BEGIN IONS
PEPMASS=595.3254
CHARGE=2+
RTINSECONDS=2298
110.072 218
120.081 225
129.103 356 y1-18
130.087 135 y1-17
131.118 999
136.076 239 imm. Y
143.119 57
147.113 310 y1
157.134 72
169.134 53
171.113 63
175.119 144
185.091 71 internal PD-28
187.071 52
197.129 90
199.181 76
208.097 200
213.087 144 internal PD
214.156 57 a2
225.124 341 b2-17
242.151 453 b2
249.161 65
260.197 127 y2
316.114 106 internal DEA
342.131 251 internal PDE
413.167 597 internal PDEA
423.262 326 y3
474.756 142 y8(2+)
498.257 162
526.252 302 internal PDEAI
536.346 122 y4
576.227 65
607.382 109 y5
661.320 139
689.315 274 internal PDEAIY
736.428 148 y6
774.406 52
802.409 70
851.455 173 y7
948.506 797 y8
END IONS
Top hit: LQPDEAIYLK
Est. probability: 99%
Alternative assignments: none found
Mods: none
Chemical formula: C55H88N12O17
Theoretical neutral mass: 1188.6390 Da
Precursor mass error: -2.3 ppm
Share of listed intensity explained: 67%
Cleavages seen: 8 of 9
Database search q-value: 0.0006
Measured neutral mass: 1188.636 Da
Order taken from the database: L1-Q2

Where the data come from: Protein cleavage by trypsin. The technique used to fragment the peptides was HCD.